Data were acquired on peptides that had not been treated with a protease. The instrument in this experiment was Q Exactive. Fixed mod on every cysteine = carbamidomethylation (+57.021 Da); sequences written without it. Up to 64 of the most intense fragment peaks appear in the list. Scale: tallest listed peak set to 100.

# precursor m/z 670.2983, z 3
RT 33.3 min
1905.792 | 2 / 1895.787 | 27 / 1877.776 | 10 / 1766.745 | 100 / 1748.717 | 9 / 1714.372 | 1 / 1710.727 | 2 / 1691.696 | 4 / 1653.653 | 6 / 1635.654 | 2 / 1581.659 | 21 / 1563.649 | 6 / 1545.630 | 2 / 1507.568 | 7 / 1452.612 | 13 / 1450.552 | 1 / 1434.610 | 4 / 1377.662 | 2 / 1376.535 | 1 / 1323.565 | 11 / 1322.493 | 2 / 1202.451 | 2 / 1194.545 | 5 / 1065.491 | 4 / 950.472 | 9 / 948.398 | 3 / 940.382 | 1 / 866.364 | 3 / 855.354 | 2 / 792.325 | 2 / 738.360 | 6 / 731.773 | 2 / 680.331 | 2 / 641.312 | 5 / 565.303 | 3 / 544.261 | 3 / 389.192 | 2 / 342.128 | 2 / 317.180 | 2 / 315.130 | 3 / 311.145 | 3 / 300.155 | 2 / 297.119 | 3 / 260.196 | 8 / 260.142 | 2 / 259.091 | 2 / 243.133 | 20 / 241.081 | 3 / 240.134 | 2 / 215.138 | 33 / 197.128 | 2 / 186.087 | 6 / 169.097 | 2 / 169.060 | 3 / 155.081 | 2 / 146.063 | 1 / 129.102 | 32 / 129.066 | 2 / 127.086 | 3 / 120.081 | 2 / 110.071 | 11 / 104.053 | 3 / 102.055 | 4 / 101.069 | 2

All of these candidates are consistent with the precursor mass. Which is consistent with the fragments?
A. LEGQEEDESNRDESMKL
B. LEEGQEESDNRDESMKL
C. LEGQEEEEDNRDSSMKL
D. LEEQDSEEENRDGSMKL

Which one? C, LEGQEEEEDNRDSSMKL. b and y ions matched to peaks: 11 for A, 9 for B, 16 for C and 6 for D.

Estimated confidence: high, 99%
Fragment ions: 260.196 = y2 | 565.303 = y5 | 680.331 = y6 | 950.472 = y8 | 1065.491 = y9 | 1194.545 = y10 | 1323.565 = y11 | 1452.612 = y12 | 1581.659 = y13 | 855.354 = y14++ | 1766.745 = y15 | 1895.787 = y16 | 948.398 = y16++ | 243.133 = b2 | 300.155 = b3 | 1877.776 = b16 | 1434.610 = y12-H2O | 1563.649 = y13-H2O | 1691.696 = y14-H2O | 1748.717 = y15-H2O | 215.138 = a2 | 186.087 = int. GQ | 241.081 = int. EE-H2O | 259.091 = int. EE | 260.142 = int. MK | 297.119 = int. EGQ-H2O | 315.130 = int. EGQ | 102.055 = imm. E | 104.053 = imm. M